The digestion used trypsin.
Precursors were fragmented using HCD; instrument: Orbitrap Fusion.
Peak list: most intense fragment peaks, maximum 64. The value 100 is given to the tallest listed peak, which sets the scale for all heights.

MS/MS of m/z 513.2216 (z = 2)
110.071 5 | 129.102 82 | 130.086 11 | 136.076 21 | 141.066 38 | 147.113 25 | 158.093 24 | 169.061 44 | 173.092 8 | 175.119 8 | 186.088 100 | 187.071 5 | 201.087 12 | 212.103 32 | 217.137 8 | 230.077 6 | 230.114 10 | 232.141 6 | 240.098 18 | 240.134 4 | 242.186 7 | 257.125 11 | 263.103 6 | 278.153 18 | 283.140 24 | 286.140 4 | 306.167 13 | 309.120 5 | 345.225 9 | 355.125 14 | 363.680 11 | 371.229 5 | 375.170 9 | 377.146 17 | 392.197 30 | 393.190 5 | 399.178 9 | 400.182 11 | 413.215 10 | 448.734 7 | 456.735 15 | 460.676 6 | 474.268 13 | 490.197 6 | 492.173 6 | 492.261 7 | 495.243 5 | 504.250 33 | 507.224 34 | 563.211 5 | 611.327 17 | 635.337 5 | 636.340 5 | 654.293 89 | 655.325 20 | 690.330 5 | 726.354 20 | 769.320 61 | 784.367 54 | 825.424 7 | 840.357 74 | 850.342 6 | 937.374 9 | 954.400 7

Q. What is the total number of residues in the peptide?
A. 9 amino acid residues.

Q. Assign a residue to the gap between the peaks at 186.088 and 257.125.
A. The difference is 71.037, which corresponds to alanine (A), residue mass 71.037.

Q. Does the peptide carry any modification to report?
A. No modification to report.

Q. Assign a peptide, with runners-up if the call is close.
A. ANADFDNMK
P(correct): 99%

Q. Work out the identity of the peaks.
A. 186.09 [b2], 654.29 [y5], 129.10 [y1-H2O], 840.36 [y7], 769.32 [y6], 169.06 [b2-NH3], 507.22 [y4], 392.20 [y3], 147.11 [y1], 158.09 [a2], 240.10 [b3-NH3], 278.15 [y2], 377.15 [FDN internal], 355.13 [b4-NH3], 257.13 [b3], 130.09 [y1-NH3], 375.17 [y3-NH3], 937.37 [y8-NH3], 954.40 [y8], 263.10 [DF internal], 230.08 [DN internal], 492.17 [DFDN internal], 490.20 [y4-NH3], 187.07 [AD internal]